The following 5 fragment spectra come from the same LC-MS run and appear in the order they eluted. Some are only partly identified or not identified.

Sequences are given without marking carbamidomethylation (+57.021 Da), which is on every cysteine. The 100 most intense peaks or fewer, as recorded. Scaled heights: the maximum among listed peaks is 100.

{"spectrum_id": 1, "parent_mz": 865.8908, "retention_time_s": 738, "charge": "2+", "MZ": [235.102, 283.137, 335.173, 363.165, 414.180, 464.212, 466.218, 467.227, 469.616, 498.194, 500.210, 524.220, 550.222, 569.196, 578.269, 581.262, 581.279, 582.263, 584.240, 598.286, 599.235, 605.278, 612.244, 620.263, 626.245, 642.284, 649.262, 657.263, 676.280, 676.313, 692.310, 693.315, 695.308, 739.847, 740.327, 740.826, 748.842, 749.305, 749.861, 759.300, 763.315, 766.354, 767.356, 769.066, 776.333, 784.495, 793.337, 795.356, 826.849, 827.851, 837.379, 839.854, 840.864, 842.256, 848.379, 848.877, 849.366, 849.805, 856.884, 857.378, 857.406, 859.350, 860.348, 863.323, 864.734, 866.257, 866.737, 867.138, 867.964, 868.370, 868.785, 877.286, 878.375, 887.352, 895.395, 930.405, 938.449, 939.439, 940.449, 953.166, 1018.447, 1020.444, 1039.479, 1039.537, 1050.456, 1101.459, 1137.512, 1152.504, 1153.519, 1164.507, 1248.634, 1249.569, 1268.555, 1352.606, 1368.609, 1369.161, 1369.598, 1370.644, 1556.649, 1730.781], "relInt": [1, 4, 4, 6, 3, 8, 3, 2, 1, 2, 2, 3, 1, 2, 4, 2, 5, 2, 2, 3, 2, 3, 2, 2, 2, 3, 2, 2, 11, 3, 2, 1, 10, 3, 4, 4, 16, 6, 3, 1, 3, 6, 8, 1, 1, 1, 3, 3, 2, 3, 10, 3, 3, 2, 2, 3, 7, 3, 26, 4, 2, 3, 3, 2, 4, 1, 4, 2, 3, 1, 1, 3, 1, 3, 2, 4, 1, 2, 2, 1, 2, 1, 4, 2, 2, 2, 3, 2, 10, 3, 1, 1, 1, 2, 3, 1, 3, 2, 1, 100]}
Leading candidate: YAQTNNTTAANNQ[Deamidated]YR (0.80); else YAQTNNTTAANN[Deamidated]QYR (0.15)
Too few site-determining ions to place the modification firmly.
From protein: Vitellogenin II (SAMN05444388_102518, A0A1M5JG88)
Position in protein: 49-63
Protein's organism: Flavobacterium johnsoniae
What each peak is under the best match:
b2 235.102
a3 335.173
b3 363.165
b4 464.212
y3 467.227
y4 581.262
y4 isotope 582.263
b6 692.310
b6 isotope 693.315
y5 695.308
y13-H2O 2+ 739.847
y13-NH3 2+ 740.327
y13-NH3 2+ isotope 740.826
y13 2+ 748.842
y6-NH3 749.305
y6 766.354
b7-NH3 776.333
b7 793.337
y7 837.379
prec-H2O 2+ 856.884
y8 938.449
b10-H2O 1018.447
y9 1039.479
y10 1153.519
y11-H2O 1249.569
y12 1368.609
b14 1556.649

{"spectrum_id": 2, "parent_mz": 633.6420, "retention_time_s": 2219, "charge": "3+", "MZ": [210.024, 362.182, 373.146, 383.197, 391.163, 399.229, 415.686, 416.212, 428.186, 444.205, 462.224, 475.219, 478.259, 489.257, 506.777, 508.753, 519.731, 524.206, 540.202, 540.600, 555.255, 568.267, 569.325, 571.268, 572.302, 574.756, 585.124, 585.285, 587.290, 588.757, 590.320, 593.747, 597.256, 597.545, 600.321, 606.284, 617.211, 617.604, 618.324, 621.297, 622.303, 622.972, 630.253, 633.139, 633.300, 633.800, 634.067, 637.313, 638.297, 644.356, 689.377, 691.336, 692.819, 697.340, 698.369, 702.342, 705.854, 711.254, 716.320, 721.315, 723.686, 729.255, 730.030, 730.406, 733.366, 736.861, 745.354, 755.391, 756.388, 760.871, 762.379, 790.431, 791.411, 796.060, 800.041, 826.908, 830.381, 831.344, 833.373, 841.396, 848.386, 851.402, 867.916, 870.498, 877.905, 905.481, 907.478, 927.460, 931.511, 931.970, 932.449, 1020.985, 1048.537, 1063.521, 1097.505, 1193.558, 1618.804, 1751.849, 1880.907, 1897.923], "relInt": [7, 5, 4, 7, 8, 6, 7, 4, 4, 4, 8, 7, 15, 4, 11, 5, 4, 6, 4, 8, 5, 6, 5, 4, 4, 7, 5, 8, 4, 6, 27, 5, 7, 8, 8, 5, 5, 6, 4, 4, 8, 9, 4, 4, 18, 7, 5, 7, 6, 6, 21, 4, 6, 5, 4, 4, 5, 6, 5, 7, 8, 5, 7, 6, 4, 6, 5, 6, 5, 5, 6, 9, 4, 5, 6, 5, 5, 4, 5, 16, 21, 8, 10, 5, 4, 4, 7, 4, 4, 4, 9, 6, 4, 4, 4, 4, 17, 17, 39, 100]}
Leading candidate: FN[Deamidated]QVKDDFNTVKDEAK (0.80); else FNQ[Deamidated]VKDDFNTVKDEAK (0.15)
Too few site-determining ions to place the modification firmly.
From protein: Gas vesicle protein (Fjoh_2313, A5FHH2)
Position in protein: 73-88
Protein's organism: Flavobacterium johnsoniae
What each peak is under the best match:
b3-H2O 373.146
b3 391.163
b7-H2O 2+ 415.686
y4-H2O 444.205
y4 462.224
b9 2+ 555.255
y5-H2O 572.302
y5 590.320
b10-NH3 2+ 597.256
b5-H2O 600.321
b5 618.324
y6 689.377
b6-NH3 716.320
b6 733.366
y7 790.431
b7-H2O 830.381
b7-NH3 831.344
b14 2+ 841.396
b7 848.386
b15-H2O 2+ 867.916
y14-H2O 1618.804
y15 1751.849

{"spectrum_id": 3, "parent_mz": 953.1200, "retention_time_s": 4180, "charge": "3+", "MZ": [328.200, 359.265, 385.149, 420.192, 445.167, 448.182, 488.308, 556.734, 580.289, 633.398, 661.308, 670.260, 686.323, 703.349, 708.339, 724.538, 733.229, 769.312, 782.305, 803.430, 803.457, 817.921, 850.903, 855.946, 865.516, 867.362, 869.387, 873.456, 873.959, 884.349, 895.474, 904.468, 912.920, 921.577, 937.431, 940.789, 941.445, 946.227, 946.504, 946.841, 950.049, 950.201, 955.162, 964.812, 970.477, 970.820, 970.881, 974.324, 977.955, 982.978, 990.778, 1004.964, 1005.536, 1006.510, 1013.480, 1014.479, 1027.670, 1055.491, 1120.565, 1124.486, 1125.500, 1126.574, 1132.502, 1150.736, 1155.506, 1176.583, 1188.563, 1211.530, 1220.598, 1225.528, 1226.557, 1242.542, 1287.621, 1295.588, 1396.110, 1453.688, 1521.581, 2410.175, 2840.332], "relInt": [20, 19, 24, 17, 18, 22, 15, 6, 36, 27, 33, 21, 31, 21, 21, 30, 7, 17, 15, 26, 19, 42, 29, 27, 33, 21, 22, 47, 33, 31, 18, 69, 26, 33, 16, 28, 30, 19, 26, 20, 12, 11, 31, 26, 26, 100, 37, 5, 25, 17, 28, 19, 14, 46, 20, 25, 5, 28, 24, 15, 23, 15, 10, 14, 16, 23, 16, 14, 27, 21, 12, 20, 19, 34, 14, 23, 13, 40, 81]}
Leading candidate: FDNAYGTN[Deamidated]DLILNTQGNTTSNNEVLK (0.85)
Modifications: deamidation on N8
Precursor error: -1.1 ppm
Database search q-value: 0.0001
From protein: Copper-binding protein MbnP-like domain-containing protein (SAMN05444388_102587, A0A1M5JL08)
Position in protein: 39-64
Protein's organism: Flavobacterium johnsoniae
What each peak is:
y3 359.265
internal-SNNE 445.167
b4 448.182
y4 488.308
y11-NH3 2+ 580.289
y13 2+ 703.349
b7 769.312
y7 803.430
y16 2+ 873.456
y16 2+ isotope 873.959
b8 884.349
y8 904.468
y11 1176.583
b11 1225.528
y12-NH3 1287.621
y22 2410.175

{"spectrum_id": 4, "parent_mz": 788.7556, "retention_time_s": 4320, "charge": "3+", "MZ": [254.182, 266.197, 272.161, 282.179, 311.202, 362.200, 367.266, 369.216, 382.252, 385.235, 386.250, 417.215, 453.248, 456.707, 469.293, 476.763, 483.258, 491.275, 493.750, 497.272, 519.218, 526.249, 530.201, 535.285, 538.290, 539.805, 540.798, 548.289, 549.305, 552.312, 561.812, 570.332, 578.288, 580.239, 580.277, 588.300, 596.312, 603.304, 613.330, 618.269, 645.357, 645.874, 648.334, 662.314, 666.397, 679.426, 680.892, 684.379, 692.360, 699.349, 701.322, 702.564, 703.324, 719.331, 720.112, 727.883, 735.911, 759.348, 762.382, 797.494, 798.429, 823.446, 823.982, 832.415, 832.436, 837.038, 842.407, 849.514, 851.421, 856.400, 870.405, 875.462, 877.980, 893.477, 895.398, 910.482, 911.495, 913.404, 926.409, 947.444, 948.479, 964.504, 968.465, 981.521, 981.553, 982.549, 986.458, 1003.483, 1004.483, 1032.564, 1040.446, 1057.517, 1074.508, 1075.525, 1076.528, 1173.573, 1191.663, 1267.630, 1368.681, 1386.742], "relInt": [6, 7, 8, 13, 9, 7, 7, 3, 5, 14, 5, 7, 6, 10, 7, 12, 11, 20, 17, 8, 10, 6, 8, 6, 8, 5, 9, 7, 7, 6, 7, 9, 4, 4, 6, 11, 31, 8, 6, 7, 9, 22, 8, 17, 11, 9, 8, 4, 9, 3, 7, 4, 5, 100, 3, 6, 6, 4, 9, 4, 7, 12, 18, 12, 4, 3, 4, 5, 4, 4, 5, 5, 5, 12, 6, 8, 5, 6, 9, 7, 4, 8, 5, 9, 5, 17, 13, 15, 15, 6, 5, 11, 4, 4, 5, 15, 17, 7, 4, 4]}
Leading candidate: LASLNNPSIAPIVAGNLGN[Deamidated]GQNTK (0.80); else LASLNNPSIAPIVAGNLGNGQ[Deamidated]NTK (0.05)
Too few site-determining ions to place the modification firmly.
From protein: SusC-like TonB-dependent receptor (Fjoh_3525, A5FE36)
Position in protein: 761-784
Protein's organism: Flavobacterium johnsoniae
What each peak is under the best match:
b3 272.161
internal-IAP 282.179
y3 362.200
internal-PIVAGN 552.312
y12-H2O 2+ 578.288
b6-NH3 596.312
b6 613.330
y6 662.314
y14 2+ 692.360
y7-H2O 701.322
y7 719.331
y15 2+ 727.883
y8 832.415
b9-NH3 893.477
b9 910.482
b10-NH3 964.504
b10 981.521
y10-NH3 986.458
y10 1003.483
y10 isotope 1004.483
y11 1074.508
y12 1173.573
b12 1191.663

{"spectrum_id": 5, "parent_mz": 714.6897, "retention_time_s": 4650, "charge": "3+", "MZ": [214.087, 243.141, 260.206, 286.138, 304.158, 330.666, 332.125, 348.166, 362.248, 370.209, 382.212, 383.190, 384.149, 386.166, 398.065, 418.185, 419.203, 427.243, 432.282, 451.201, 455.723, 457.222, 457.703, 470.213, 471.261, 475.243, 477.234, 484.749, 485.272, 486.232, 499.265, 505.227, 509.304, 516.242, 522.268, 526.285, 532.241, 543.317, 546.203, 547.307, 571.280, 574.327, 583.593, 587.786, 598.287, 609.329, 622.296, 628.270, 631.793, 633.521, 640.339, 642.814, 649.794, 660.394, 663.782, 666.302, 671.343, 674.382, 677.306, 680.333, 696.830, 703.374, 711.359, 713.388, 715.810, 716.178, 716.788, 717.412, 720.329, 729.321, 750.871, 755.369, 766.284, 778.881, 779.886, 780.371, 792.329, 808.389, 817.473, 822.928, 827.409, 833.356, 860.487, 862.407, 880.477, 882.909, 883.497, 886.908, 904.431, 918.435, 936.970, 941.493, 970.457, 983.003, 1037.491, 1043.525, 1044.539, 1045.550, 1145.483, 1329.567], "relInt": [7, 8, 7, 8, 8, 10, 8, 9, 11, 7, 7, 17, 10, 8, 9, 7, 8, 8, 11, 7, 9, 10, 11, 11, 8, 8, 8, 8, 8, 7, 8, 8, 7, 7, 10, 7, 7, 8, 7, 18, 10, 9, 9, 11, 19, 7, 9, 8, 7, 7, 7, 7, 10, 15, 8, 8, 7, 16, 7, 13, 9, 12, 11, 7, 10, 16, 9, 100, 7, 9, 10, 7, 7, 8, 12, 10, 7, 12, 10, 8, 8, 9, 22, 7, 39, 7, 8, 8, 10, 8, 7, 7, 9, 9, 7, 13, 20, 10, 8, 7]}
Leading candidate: GNVVTNPGDLMYYGIDATIK with an M+1 precursor (0.40); else GNVVTN[Deamidated]PGDLMYYGIDATIK (0.30); else GN[Deamidated]VVTNPGDLMYYGIDATIK (0.15)
From protein: Thrombospondin type 3 repeat-containing protein (SAMN05444388_109118, A0A1M5S404)
Position in protein: 111-130
Protein's organism: Flavobacterium johnsoniae
What each peak is under the best match:
a3 243.141
internal-GDL 286.138
b4 370.209
internal-PGDL 383.190
internal-NPGD 384.149
y4 432.282
b5 471.261
y9 2+ 522.268
y5 547.307
y10 2+ 587.786
y6 660.394
y7 717.412
y14 2+ 778.881
y15-NH3 2+ 827.409
y8 880.477
y9 1043.525

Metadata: Species: Flavobacterium johnsoniae. Conditions of this sample: medium: CYE medium. Peptides were produced with trypsin as the protease. Instrument | timsTOF Pro.